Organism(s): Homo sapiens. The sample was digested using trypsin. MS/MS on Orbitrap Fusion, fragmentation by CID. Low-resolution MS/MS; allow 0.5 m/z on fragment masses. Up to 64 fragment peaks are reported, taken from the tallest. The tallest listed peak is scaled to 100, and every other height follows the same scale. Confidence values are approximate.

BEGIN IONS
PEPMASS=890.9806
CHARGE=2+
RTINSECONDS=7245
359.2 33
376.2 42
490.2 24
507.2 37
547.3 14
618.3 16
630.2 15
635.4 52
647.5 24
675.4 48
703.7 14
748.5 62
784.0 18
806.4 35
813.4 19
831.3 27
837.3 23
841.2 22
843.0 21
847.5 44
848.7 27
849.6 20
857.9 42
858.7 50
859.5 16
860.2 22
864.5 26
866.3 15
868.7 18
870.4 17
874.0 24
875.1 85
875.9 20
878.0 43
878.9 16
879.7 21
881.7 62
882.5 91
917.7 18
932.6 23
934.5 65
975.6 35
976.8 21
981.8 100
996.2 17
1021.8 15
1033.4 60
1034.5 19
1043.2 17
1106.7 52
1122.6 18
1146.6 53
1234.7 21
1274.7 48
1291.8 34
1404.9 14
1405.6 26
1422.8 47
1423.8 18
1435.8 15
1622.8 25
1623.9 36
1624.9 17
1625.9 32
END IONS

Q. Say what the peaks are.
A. b6 934.5, y4 748.5, parent-H2O++ 881.7, b7 1033.4, b8 1146.6, y7 1106.7, y3 635.4, b4 675.4, b9 1274.7, y10 1422.8, y5 847.5, y1 376.2, y2 507.2, b5 806.4, y6 975.6, y9 1291.8, b1 359.2, b10 1405.6, b2 490.2, y6 M+1 976.8, y8 1234.7, b7 M+1 1034.5, y10 M+1 1423.8, y3-NH3 or y8++ 618.3, b3 547.3

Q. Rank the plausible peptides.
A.
#1 (+229.16)-EMGQMQVLQMK(+229.16) 99%

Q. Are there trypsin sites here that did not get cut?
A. No missed cleavages.

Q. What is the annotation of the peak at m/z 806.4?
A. m/z 806.4 represents b5, namely the first 5 residues (EMGQM), charge 1+.